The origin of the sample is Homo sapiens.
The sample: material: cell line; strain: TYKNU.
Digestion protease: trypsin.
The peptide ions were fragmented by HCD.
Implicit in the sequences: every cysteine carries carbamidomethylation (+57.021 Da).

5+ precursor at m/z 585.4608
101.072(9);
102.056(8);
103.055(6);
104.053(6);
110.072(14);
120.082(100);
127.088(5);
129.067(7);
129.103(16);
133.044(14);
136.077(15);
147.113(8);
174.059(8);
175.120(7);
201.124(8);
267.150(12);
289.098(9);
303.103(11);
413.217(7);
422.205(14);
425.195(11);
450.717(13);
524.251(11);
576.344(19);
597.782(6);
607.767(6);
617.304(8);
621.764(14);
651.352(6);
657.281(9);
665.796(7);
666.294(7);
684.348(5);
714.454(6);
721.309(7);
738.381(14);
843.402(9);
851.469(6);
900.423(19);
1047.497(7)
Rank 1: TWHPEHFFCAQCGAFFGPEGFHEK, 90%
Theoretical neutral mass: 2922.2431 Da | Explained intensity: 68% | Bonds covered: 11 of 23 | Protein's organism: Homo sapiens | Order not fixed by the main ion series: T1-H3, P4-C9, C12-A14, P18-E19, G20-F21, H22-E23
Ions assigned:
- 101.072: imm(Q)
- 102.056: imm(E)
- 110.072: imm(H)
- 120.082: imm(F)
- 129.067: internal GA
- 129.103: y1-H2O
- 133.044: imm(C(cam))
- 147.113: y1
- 289.098: internal QC
- 413.217: y3
- 422.205: y7++
- 425.195: b3
- 450.717: y8++
- 524.251: y9++
- 597.782: y10++
- 617.304: y5
- 621.764: b9++
- 657.281: b10++
- 721.309: b11++
- 843.402: y7
- 900.423: y8
- 1047.497: y9